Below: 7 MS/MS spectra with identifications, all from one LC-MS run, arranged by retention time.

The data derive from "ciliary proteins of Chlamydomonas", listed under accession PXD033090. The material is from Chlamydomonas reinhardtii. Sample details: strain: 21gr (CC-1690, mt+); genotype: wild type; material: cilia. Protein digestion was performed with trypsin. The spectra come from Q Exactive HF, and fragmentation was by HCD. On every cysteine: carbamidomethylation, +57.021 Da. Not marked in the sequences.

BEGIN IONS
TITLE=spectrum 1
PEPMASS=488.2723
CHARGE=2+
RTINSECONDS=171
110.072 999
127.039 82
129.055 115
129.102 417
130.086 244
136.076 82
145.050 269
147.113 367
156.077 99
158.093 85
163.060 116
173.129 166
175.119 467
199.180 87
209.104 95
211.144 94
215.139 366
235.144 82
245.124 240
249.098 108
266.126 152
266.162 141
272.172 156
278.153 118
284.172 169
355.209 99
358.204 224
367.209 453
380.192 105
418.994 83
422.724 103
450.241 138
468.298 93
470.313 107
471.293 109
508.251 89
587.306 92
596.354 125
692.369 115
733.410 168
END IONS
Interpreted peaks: 147.113 = y1 +K, 284.172 = y2 +H, 355.209 = y3 +A, 468.298 = y4 +L, 596.354 = y5 +Q, 733.410 = y6 +H, 367.209 = y6^2+, 380.192 = b3 +LEH, 508.251 = b4 +Q, 692.369 = b6 +LA, 129.102 = y1-18, 130.086 = y1-17, 266.162 = y2-18, 422.724 = y7-18^2+, 215.139 = a2, 209.104 = internal AH, 266.126 = internal HQ, 110.072 = immonium H
Likeliest peptide: LEHQLAHK, 99%
Stretches of unproven order: L1-E2

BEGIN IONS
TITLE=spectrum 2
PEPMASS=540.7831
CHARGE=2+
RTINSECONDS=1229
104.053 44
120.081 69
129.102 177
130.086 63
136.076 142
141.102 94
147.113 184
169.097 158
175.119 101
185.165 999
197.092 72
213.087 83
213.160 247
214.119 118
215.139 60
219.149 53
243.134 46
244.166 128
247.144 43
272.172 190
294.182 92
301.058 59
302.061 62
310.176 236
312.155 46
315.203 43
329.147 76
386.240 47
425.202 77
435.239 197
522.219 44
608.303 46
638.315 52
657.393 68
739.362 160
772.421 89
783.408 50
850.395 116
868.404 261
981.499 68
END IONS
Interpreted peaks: 147.113 = y1 +K, 310.176 = y2 +Y, 425.202 = y3 +D, 638.315 = y5 +VN, 739.362 = y6 +T, 868.404 = y7 +E, 213.160 = b2 +VI, 129.102 = y1-18, 130.086 = y1-17, 522.219 = y4-17, 850.395 = y7-18, 185.165 = a2, 214.119 = internal VN, 215.139 = internal IE-28, 243.134 = internal IE, 329.147 = internal VND, 136.076 = immonium Y
Likeliest peptide: VIETVNDYK, 99%
Stretches of unproven order: V1-I2, V5-N6

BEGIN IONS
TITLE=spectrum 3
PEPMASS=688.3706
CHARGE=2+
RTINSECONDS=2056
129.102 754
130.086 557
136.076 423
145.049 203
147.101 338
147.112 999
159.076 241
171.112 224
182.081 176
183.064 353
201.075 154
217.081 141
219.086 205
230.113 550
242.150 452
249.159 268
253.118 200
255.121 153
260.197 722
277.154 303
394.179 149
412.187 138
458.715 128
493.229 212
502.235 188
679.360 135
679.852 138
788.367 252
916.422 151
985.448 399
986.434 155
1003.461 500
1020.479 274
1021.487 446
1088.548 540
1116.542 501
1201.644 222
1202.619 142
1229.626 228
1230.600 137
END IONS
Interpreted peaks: 147.112 = y1 +K, 260.197 = y2 +L, 788.367 = b7, 916.422 = b9 +AG, 458.715 = b9^2+, 1003.461 = b10 +S, 502.235 = b10^2+, 1116.542 = b11 +I, 1229.626 = b12 +L, 129.102 = y1-18, 130.086 = y1-17, 1202.619 = y12-17, 985.448 = b10-18, 986.434 = b10-17, 493.229 = b10-18^2+, 1088.548 = a11, 679.360 = p-18^2+, 679.852 = p-17^2+, 136.076 = immonium Y
Likeliest peptide: RPGNYAEAGSILK, 90%
Stretches of unproven order: R1-E7, A8-G9

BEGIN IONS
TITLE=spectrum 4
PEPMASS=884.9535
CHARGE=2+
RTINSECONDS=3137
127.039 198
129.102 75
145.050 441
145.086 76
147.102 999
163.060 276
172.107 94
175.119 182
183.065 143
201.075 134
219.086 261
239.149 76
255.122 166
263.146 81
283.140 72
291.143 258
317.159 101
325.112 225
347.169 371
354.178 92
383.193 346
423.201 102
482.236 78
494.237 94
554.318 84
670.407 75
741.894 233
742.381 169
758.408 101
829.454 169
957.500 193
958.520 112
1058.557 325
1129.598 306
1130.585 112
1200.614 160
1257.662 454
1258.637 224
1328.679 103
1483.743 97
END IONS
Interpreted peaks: 175.119 = y1 +R, 758.408 = y8, 829.454 = y9 +A, 957.500 = y11 +GA, 1058.557 = y12 +T, 1129.598 = y13 +A, 1200.614 = y14 +A, 1257.662 = y15 +G, 1328.679 = y16 +A, 741.894 = y18^2+ +PG, 423.201 = b6-18, 494.237 = b7-18, 283.140 = internal AGPG, 354.178 = internal PGAGA
Likeliest peptide: SAAGPGAGAATGAASSAAGPLR, 90%
Stretches of unproven order: S1-G4, P5-G6, G12-A13, S15-L21

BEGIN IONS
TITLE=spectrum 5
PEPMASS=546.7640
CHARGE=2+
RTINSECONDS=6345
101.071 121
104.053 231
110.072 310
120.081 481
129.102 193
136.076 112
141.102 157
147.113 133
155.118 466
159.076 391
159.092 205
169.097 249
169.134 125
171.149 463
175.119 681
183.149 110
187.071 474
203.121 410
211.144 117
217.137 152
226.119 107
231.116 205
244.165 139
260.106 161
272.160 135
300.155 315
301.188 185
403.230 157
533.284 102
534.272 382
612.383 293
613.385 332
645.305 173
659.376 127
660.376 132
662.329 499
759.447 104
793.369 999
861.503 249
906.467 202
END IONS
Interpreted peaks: 175.119 = y1 +R, 403.230 = y3 +LD, 534.272 = y4 +M, 662.329 = y5 +Q, 793.369 = y6 +M, 187.071 = b2 +DA, 300.155 = b3 +I, 645.305 = y5-17, 159.076 = a2, 272.160 = a3, 260.106 = internal MQ, 101.071 = immonium Q, 104.053 = immonium M
Likeliest peptide: DAIMQMLDR, 99%
Stretches of unproven order: D1-A2, L7-D8

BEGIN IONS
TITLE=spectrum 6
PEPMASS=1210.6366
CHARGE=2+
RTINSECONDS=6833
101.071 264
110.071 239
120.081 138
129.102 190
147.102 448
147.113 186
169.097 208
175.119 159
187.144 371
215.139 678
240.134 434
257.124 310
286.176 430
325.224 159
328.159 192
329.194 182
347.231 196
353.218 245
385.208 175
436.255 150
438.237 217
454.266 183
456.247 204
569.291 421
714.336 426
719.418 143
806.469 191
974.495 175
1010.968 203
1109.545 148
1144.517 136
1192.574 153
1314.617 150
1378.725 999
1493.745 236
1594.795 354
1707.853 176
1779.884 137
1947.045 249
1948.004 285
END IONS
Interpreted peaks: 147.113 = y1 +K, 347.231 = y3 +TV, 719.418 = y7, 806.469 = y8 +S, 1378.725 = y13, 1493.745 = y14 +D, 1594.795 = y15 +T, 1707.853 = y16 +L, 1947.045 = y19 +PAA, 215.139 = b2 +TL, 286.176 = b3 +A, 129.102 = y1-18, 456.247 = b5-18, 187.144 = a2, 169.097 = internal PA, 240.134 = internal PAA, 353.218 = internal PAAL, 454.266 = internal PAALT, 569.291 = internal PAALTD
Likeliest peptide: TLASTPAALTDPTCTLSGTTLTVK, 90%
Stretches of unproven order: T1-L2, S4-T5, P6-A8, P12-L16, G18-L21, T22-V23

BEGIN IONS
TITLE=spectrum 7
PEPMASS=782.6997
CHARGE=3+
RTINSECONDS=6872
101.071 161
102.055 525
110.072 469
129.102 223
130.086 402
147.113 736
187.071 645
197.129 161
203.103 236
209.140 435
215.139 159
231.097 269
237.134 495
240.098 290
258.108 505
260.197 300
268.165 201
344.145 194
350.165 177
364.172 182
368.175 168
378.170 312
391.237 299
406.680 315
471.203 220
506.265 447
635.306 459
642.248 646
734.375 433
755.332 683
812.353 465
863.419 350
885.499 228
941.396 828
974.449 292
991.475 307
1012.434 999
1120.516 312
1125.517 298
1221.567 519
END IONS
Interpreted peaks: 147.113 = y1 +K, 260.197 = y2 +I, 391.237 = y3 +M, 506.265 = y4 +D, 635.306 = y5 +E, 734.375 = y6 +V, 863.419 = y7 +E, 991.475 = y8 +Q, 1120.516 = y9 +E, 1221.567 = y10 +T, 237.134 = b2 +HV, 368.175 = b3 +M, 642.248 = b5 +CN, 755.332 = b6 +L, 378.170 = b6^2+, 812.353 = b7 +G, 406.680 = b7^2+, 941.396 = b8 +E, 471.203 = b8^2+, 1012.434 = b9 +A, 1125.517 = b10 +L, 129.102 = y1-18, 130.086 = y1-17, 974.449 = y8-17, 350.165 = b3-18, 209.140 = a2, 187.071 = internal GE, 197.129 = internal LT-18, 203.103 = internal TE-28, 215.139 = internal LT, 231.097 = internal TE, 240.098 = internal EQ-18, 258.108 = internal EQ, 344.145 = internal VED, 101.071 = immonium Q, 102.055 = immonium E, 110.072 = immonium H
Likeliest peptide: HVMCNLGEALTEQEVEDMIK, 99%
Stretches of unproven order: H1-V2, C4-N5